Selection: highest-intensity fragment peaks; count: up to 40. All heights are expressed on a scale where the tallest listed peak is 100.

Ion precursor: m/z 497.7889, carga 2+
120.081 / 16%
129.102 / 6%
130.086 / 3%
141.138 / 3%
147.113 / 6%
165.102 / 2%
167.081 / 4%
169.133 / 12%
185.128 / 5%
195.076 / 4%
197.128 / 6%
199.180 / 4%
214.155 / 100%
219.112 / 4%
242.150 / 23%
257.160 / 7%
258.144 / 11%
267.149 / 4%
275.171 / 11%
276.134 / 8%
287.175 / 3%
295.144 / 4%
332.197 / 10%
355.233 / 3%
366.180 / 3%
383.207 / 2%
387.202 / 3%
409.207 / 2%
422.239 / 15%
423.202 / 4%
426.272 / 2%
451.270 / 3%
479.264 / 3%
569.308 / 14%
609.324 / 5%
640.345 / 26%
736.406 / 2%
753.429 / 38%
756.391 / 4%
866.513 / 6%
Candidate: [Carbamidomethyl]-ALIAFFQK
P(correct): 85%
Elemental formula: C49H75N11O11; Explained intensity: 86%; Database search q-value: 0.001; Protein match: Small ribosomal subunit protein uS9 (LOC113500369, A0A7E5W8Z9); Location: 103-110; Order taken from the database: none
Peak annotations: 214.16 [a2], 753.43 [y6], 640.35 [y5], 242.15 [b2], 120.08 [imm F], 422.24 [y3], 569.31 [y4], 275.17 [y2], 258.14 [y2-NH3], 332.20 [int(IAF)], 276.13 [int(FQ)], 257.16 [y2-H2O], 147.11 [y1], 129.10 [y1-H2O], 866.51 [y7], 185.13 [int(IA)], 219.11 [int(AF)], 267.15 [int(FF-CO)], 295.14 [int(FF)], 423.20 [int(FFQ)], 355.23 [b3], 366.18 [int(AFF)], 130.09 [y1-NH3], 479.26 [int(IAFF)], 426.27 [b4], 736.41 [y6-NH3]

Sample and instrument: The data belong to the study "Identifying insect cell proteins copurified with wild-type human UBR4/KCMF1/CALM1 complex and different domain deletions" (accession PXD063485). The analysed material came from Trichoplusia ni. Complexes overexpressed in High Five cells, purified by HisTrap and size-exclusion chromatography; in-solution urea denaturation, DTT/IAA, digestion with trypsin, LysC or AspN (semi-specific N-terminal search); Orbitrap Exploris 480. Experimental condition: strain: High Five cells; material: purified recombinant human UBR4/KCMF1/CALM1 complex with copurified insect proteins; extract: HisTrap affinity and size-exclusion purification. Proteins were digested with trypsin. Measured on Orbitrap Exploris 480 (HCD).